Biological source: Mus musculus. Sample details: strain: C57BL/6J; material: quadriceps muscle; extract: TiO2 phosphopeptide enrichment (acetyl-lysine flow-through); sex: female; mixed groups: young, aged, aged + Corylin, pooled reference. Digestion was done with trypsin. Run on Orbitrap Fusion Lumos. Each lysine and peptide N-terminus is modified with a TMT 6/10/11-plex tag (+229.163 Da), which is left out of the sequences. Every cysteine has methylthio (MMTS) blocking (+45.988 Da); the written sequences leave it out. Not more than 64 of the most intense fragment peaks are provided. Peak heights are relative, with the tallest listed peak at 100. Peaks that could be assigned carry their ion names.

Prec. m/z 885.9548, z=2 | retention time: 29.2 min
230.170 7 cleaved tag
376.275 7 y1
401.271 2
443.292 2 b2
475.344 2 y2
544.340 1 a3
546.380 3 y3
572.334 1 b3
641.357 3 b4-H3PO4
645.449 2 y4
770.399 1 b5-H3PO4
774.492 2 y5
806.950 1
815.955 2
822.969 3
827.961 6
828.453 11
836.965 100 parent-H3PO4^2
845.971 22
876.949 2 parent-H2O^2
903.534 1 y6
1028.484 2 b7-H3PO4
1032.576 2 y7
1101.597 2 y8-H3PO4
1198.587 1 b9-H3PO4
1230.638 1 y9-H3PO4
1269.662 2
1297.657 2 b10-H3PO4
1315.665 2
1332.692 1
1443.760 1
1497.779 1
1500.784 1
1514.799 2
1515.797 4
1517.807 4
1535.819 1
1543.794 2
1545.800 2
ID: GRES(+79.97)EEEVAVK
Reliability: almost certain
PTMs: phosphorylation on S4
Theoretical neutral mass: 1769.8966 Da
Precursor mass error: -0.9 ppm
Matched intensity: 67%
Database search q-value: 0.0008
Protein match: Histidine-rich calcium-binding protein (Hrc, Q9WVE4)
Residues: 418-428
Taxon: Mus musculus
Termini: one end was not made by the enzyme
Stretches of unproven order: G1-R2